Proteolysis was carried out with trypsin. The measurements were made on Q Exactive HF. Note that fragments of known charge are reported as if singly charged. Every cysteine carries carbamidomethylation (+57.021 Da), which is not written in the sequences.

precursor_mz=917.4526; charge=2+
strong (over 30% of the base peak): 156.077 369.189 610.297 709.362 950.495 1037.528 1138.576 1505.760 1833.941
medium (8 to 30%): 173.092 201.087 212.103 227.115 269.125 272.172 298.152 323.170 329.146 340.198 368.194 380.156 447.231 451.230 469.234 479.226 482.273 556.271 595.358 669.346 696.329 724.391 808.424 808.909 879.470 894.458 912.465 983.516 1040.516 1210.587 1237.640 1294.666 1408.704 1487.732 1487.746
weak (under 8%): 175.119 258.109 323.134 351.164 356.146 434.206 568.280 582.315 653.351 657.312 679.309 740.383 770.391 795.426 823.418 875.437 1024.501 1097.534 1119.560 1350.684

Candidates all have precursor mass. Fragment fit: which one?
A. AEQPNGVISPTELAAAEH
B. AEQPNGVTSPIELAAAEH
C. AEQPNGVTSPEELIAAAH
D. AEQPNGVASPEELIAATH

Final answer: C, AEQPNGVTSPEELIAAAH. Count the b and y ions that match: 9 for A, 11 for B, 16 for C and 9 for D.

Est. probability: 99%
Ion assignments: 156.077 y1 +H | 227.115 y2 +A | 298.152 y3 +A | 369.189 y4 +A | 482.273 y5 +I | 595.358 y6 +L | 950.495 y9 +PEE | 1037.528 y10 +S | 1138.576 y11 +T | 1237.640 y12 +V | 1294.666 y13 +G | 1408.704 y14 +N | 1505.760 y15 +P | 201.087 b2 +AE | 329.146 b3 +Q | 696.329 b7 | 1487.746 y15-H2O | 679.309 b7-NH3 | 173.092 a2 | 212.103 PN internal | 258.109 EQ internal | 269.125 PNG internal | 356.146 PEE internal | 368.194 PNGV internal | 469.234 PEEL internal | 556.271 PNGVTS internal | 582.315 PEELI internal | 653.351 PEELIA internal